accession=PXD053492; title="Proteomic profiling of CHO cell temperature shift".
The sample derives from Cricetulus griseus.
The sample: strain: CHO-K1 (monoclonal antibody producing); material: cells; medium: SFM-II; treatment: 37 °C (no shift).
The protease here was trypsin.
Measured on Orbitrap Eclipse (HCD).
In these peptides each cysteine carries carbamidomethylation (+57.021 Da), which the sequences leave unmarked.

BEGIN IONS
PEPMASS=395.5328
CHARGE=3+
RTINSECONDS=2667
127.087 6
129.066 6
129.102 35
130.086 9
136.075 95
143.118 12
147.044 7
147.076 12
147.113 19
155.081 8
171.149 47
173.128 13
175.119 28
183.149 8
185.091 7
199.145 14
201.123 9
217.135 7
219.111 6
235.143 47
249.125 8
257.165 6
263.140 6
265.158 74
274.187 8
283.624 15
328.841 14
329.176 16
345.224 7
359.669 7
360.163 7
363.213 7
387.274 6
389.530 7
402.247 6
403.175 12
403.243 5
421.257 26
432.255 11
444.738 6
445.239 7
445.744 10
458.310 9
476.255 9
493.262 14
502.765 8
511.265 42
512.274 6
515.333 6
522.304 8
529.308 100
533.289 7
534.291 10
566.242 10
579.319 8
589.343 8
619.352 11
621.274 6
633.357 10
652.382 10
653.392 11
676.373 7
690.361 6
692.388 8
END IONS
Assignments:
175.119 y_1 +R
274.187 y_2 +V
421.257 y_3 +F
522.304 y_4 +T
619.352 y_5 +P
445.744 y_7++ +RD
511.265 y_8++ +M
566.242 b_4
283.624 b_4++
257.165 y_2-NH3
403.243 y_3-H2O
389.530 prec-H2O+++
403.175 internal MRD
136.075 Imm-Y
Ranking:
1) YMRDPTFVR [0.99]
Modified residues: none | Molecular formula: C53H81N15O14S | Calculated mass: 1183.5808 Da | Error: -3.6 ppm | Backbone bonds with an ion: 7 of 8 | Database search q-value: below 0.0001 | Order taken from the database: R3-D4